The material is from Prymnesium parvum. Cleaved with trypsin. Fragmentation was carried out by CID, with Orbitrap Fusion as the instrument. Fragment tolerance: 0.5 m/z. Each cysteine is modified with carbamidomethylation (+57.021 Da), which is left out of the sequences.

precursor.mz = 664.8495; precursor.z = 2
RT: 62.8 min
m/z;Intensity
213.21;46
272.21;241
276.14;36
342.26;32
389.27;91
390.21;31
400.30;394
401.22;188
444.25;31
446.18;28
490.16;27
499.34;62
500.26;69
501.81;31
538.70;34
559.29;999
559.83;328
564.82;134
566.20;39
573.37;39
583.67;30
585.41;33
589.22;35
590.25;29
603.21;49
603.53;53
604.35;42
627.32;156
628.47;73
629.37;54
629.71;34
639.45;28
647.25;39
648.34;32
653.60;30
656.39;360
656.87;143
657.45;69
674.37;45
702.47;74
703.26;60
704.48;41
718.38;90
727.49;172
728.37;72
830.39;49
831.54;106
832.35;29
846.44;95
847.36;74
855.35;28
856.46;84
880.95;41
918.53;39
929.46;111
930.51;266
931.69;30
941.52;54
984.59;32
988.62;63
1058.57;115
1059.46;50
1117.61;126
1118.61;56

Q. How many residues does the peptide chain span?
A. 13 amino acid residues.

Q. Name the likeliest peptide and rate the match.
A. ISCIEVGAVPAGR
Assignment confidence: almost certain, 99%

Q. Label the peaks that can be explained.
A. y4 (400.30); a4 (446.18); y5 (499.34); y11 2+ (564.82); b5-H2O (585.41); b5 (603.21); y7 (627.32); y7 isotope (628.47); a6 (674.37); b6 (702.47); b8 (830.39); y9 (855.35); b9 (929.46)

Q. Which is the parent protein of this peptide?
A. DNA damage-binding protein 1 (AB1Y20_023502, A0AB34JEM3), residues 584 to 596.

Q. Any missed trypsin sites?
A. Count: 0.

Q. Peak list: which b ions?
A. b5, b6, b8 and b9.

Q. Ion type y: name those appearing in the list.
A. y4, y5, y7, y9 and y11.